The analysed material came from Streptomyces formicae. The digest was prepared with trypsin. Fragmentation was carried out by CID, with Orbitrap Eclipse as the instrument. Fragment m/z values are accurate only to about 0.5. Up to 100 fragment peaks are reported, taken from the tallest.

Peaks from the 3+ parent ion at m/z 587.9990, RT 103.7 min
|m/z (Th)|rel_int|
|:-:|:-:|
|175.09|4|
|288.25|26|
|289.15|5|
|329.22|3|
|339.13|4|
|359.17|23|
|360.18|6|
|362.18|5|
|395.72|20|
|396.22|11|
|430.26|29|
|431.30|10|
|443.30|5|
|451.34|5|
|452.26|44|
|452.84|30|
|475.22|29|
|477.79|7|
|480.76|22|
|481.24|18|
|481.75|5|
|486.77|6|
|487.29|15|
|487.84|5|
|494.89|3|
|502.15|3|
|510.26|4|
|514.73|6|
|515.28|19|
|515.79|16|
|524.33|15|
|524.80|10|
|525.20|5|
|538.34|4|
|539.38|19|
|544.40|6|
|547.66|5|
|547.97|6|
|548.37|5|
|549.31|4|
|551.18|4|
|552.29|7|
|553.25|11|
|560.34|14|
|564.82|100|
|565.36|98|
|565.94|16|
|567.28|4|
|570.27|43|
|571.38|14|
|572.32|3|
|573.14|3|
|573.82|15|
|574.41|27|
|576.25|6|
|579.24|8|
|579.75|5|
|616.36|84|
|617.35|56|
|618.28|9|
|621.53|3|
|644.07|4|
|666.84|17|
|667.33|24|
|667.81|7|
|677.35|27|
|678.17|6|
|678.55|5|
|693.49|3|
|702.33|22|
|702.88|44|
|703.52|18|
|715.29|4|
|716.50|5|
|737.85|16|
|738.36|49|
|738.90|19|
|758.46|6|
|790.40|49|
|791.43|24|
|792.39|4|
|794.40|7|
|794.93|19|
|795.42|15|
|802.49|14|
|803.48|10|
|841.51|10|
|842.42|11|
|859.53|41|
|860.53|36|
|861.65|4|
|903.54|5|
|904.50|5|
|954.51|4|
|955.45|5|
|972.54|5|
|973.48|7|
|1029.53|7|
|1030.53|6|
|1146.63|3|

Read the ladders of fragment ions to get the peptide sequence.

The precursor at m/z 587.9990, charge 3+, has a neutral mass of 1760.975 Da.

y ladder (C-terminus first), start = water + proton (19.018):
y1 175.09: +156.07 = R
y2 288.25: +113.16 = L/I
y3 359.17: +70.92 = A
y4 430.26: +71.09 = A
y5 616.36: +186.10 = W
y? 802.49: +186.13 = a gap that may be W, or A + D, or E + G, or S + V (this step gives no order)
y? 859.53: +57.04 = G
y? 972.54: +113.01 = L/I
From the end of the y ladder to the whole peptide (MH+): 789.44 = residues left unassigned

b series (read from the N-terminus; start 1.007, a proton):
b? 548.37: +547.36 = a gap that may be D + Q, or E + N, or G + W, or R + S, after taking off the terminal +304.21 (this step gives no order)
b? 677.35: +128.98 = E
b? 790.40: +113.05 = L/I
b? 903.54: +113.14 = L/I
b? 1146.63: +243.09 = a gap that may be D + Q, or E + N, or G + W, or R + S (this step gives no order)

Sequence with mass gaps: {547.36}ELLG{186.13}WAALR. L is written for L/I.

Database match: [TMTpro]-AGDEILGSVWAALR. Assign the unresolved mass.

547.36: [TMTpro]-AGD, 547.293 by calculation
186.13: SV, 186.100 by calculation
Its calculated mass is 1760.975 Da, and the precursor gives 1760.975.

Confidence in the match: 99%
Labelled peaks: 175.09 y1+, 288.25 y2+, 359.17 y3+, 360.18 y3+ M+1, 430.26 y4+, 431.30 y4+ M+1, 452.26 b6++, 480.76 b7++, 486.77 y9++, 515.28 b8-H2O++, 524.33 b8++, 548.37 b3+, 564.82 b9-H2O++, 573.82 b9++, 616.36 y5+, 667.33 b10++, 677.35 b4+, 678.17 b4+ M+1, 702.88 b11++, 738.36 b12++, 790.40 b5+, 791.43 b5+ M+1, 794.93 b13++, 802.49 y7+, 803.48 y7+ M+1, 841.51 y8-H2O+, 842.42 y8-NH3+, 859.53 y8+, 903.54 b6+, 954.51 y9-H2O+, 972.54 y9+, 1029.53 b8-H2O+, 1146.63 b9+